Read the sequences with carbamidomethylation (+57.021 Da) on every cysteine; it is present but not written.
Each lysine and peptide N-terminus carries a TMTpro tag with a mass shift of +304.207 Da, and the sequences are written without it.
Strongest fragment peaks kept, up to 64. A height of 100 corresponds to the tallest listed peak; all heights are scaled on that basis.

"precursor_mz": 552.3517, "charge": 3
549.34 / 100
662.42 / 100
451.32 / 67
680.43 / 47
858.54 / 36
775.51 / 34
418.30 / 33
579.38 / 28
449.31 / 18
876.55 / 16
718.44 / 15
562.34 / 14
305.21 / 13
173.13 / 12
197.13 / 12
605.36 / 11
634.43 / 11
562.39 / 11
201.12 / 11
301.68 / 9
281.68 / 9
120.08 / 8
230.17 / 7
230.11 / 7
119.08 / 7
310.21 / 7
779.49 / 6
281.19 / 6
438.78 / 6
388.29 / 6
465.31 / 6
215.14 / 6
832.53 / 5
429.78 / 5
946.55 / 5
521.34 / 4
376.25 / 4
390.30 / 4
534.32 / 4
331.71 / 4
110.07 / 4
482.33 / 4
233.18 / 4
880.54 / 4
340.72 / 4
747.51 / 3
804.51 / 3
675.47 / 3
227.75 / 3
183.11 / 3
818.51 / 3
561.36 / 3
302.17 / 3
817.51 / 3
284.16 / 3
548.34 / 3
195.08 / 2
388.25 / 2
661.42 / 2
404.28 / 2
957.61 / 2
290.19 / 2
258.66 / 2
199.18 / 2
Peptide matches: {"LMILTVTQK": "99%"}
Modifications: only the fixed ones; Chemical formula: C63[13C]14H137N13[15N]4O19S; Precursor mass error: -1.0 ppm; Order not fixed by the main ion series: none
Peak labels: 451.32 -> y1 | 579.38 -> y2 | 290.19 -> y2^2 | 680.43 -> y3 | 340.72 -> y3^2 | 779.49 -> y4 | 880.54 -> y5 | 418.30 -> b1 | 549.34 -> b2 | 662.42 -> b3 | 775.51 -> b4 | 876.55 -> b5 | 561.36 -> y2-H2O | 281.68 -> y2-NH3^2 | 331.71 -> y3-H2O^2 | 858.54 -> b5-H2O | 957.61 -> b6-H2O | 390.30 -> a1 | 521.34 -> a2 | 634.43 -> a3 | 747.51 -> a4 | 173.13 -> int(TV-CO) | 183.11 -> int(TV-H2O) | 197.13 -> int(LT-H2O) | 201.12 -> int(TV) | 215.14 -> int(LT) | 230.11 -> int(TQ) | 284.16 -> int(TVT-H2O) | 302.17 -> int(TVT) | 305.21 -> intact tag

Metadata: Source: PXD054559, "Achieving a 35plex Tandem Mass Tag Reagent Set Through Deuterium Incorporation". The material is from Homo sapiens. Recorded for this sample: material: cells. The sample was digested using trypsin. MS/MS fragmentation: HCD.